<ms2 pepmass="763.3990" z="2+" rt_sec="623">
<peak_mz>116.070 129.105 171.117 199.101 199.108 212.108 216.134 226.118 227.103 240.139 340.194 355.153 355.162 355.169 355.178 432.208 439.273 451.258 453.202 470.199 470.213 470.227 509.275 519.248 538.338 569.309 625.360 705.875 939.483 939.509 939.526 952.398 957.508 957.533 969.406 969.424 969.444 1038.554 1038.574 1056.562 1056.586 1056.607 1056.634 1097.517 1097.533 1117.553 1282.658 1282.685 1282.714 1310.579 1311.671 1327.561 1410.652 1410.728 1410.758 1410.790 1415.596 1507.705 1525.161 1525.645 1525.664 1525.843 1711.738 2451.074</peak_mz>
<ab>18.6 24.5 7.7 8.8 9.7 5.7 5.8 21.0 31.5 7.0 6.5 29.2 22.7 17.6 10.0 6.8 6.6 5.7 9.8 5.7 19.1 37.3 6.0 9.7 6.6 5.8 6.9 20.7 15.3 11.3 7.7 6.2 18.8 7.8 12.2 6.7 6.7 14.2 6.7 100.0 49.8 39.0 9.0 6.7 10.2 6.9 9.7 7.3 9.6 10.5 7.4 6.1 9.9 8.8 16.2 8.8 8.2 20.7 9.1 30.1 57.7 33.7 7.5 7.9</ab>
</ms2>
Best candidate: TSKDSPNKVVPEQP - probable, 90%
Elemental formula: C65H108N18O24; Error: +3.3 ppm; Intensity explained: 38%; Bonds covered: 6 of 13; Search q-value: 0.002; Protein's organism: Homo sapiens; Residues the ladder does not order: T1-D4, P6-V9, P11-E12
Annotated peaks:
116.070 y1+
226.118 y2-H2O+
227.103 y2-NH3+
340.194 internal PNK
355.162 y3-H2O+
432.208 b4+
439.273 internal PNKV
453.202 y4-NH3+
470.227 y4+
519.248 b5+
538.338 internal PNKVV
569.309 y5+
705.875 b13++
939.483 b9-H2O+
957.508 b9+
1038.554 b10-H2O+
1056.562 b10+
1282.658 b12+
1410.728 b13+

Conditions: Organism: Homo sapiens. The peptides went into the measurement without being digested by a protease. Instrument used: TripleTOF 5600.